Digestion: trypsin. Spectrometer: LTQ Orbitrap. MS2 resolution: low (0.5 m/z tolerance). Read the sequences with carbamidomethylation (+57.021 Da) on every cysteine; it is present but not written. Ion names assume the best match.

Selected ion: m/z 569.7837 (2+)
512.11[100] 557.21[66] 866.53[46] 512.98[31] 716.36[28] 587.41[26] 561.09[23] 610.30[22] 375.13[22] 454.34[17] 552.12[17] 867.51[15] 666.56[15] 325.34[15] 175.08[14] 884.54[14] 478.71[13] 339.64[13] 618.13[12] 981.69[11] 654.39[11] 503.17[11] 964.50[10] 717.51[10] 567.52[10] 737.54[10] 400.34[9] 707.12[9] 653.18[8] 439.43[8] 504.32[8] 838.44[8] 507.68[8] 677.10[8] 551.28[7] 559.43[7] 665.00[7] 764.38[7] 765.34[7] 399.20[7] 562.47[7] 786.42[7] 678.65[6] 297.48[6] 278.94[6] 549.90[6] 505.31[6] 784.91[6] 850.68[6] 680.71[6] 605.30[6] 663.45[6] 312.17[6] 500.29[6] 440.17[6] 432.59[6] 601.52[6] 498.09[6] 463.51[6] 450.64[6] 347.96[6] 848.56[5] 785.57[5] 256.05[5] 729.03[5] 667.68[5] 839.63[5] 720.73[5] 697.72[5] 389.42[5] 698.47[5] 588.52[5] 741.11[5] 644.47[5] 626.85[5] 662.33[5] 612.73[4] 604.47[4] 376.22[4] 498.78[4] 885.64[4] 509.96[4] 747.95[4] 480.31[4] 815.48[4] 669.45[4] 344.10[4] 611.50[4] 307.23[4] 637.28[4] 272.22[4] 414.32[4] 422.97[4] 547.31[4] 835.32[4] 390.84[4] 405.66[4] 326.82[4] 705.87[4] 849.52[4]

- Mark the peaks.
  175.08: y1, 256.05: b2, 325.34: b3-H3PO4, 375.13: y3, 376.22: y3 M+1, 454.34: b4-H3PO4, 552.12: b4, 561.09: p-H2O^2, 587.41: y5, 588.52: y5 M+1, 666.56: b6-H3PO4, 667.68: b6-H3PO4 M+1, 716.36: y6, 717.51: y6 M+1, 737.54: b7-H3PO4, 764.38: b6, 835.32: b7, 866.53: b8-H3PO4, 867.51: b8-H3PO4 M+1, 884.54: y8-H3PO4, 885.64: y8-H3PO4 M+1, 964.50: b8

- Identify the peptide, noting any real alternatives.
  RVS(ph)ELVAER (almost certain, 99%)